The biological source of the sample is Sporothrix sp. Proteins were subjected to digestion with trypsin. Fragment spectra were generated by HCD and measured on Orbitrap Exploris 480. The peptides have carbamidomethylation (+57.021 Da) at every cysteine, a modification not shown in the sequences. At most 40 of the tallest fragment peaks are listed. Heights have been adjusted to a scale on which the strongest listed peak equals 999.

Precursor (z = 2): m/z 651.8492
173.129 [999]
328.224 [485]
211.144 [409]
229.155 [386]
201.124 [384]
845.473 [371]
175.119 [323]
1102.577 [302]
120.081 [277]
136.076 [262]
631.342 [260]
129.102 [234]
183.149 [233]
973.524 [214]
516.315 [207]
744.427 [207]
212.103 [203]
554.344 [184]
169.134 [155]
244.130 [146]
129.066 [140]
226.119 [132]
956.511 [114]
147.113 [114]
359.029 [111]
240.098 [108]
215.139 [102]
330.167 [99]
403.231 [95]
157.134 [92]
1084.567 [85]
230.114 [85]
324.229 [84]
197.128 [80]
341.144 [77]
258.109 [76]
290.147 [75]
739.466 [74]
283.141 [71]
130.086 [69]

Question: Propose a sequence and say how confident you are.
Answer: SIEQTLDLLDR
ID confidence: confident

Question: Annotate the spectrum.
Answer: 173.13 (a2), 175.12 (y1), 197.13 (internal TL-H2O), 201.12 (b2), 212.10 (internal QT-H2O), 215.14 (internal TL), 230.11 (internal QT), 240.10 (internal EQ-H2O), 258.11 (internal EQ), 290.15 (y2), 330.17 (b3), 403.23 (y3), 516.32 (y4), 631.34 (y5), 744.43 (y6), 845.47 (y7), 956.51 (y8-NH3), 1084.57 (y9-H2O), 1102.58 (y9)